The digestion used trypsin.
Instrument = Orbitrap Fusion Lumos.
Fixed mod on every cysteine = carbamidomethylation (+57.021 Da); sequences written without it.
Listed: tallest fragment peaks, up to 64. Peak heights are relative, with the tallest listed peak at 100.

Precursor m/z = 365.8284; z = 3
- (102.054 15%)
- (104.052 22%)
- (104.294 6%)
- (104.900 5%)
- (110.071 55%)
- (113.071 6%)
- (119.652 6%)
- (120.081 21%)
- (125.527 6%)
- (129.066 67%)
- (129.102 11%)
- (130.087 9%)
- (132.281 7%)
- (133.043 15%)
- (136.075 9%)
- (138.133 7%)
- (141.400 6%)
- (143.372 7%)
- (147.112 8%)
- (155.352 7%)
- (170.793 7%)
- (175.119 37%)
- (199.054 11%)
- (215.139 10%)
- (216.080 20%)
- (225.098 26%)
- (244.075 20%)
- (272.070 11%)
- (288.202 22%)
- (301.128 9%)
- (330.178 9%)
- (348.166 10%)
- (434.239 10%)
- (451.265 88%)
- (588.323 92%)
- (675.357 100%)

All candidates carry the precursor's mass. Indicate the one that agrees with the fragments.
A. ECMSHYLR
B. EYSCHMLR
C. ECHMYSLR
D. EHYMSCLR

(A)
b and y ions that find a matching peak: 5 for A, 2 for B, 2 for C and 2 for D.

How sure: almost certain, 99%
Fragment assignments: 675.357 (y(5)+) | 588.323 (y(4)+) | 451.265 (y(3)+) | 110.071 (imm. H) | 175.119 (y(1)+) | 225.098 (int SH) | 104.052 (imm. M) | 288.202 (y(2)+) | 102.054 (a(1)+) | 133.043 (imm. C(cam)) | 272.070 (b(2)-H2O+) | 434.239 (y(3)-NH3+) | 301.128 (int HY) | 136.075 (imm. Y)